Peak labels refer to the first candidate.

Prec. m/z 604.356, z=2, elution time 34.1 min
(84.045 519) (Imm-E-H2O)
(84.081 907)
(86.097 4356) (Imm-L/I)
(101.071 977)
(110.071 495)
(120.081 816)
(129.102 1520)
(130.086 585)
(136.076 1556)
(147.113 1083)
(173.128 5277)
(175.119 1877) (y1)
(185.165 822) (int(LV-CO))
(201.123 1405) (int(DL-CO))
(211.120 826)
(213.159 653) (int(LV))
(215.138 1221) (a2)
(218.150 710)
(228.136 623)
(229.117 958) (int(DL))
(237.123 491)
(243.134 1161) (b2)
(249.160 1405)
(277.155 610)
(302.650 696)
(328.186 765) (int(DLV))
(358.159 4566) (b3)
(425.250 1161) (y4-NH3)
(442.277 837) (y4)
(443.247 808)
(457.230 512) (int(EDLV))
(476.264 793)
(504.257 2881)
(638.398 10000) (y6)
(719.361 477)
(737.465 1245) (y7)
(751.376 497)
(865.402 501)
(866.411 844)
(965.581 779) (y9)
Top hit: LEDLVPVPAVR
How sure: confident
Runners-up: none
Backbone bonds with an ion: 6 of 10 | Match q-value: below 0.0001 | From protein: Fatty acid amide hydrolase 1 (A0A068YAJ8) | Order not shown by the fragments: L1-E2, P6-V7, P8-V10

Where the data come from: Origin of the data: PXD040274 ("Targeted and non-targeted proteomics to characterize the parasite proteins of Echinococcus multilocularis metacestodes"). Sample from Echinococcus multilocularis. Experimental condition: material: metacestode vesicle tissue; method: nanoLC C18, Q Exactive, data-dependent label-free. Peptides were generated by digestion with trypsin. The spectra were recorded with HCD fragmentation.